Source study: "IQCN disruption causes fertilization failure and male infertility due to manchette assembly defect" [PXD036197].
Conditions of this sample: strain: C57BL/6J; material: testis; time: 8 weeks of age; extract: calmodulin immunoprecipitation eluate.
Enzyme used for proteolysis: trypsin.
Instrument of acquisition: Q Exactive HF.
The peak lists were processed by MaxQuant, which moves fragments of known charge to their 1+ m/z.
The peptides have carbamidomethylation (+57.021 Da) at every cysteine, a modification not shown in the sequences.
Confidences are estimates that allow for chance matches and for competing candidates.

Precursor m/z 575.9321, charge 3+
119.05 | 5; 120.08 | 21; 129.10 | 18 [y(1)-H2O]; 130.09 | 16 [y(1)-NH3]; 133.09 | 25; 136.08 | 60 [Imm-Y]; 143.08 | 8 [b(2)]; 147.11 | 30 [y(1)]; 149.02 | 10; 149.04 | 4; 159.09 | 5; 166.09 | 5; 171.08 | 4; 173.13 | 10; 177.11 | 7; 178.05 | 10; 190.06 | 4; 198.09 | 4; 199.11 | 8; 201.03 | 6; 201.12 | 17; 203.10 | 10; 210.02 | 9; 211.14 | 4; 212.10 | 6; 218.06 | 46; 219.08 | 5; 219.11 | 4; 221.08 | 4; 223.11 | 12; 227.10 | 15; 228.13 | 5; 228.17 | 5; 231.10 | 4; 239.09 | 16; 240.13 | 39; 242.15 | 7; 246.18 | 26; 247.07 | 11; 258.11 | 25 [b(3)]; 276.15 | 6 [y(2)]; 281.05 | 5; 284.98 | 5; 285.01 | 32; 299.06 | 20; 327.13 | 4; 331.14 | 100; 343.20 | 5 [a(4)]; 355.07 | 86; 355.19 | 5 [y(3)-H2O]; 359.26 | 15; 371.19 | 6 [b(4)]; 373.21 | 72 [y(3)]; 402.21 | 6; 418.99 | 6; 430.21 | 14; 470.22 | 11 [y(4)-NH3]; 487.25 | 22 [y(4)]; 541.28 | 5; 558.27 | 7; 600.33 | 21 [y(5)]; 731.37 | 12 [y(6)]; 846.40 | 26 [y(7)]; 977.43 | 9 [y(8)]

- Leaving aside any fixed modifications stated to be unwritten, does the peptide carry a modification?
  Nope.

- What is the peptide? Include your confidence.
  AADLQSYMDMLNPEK - firm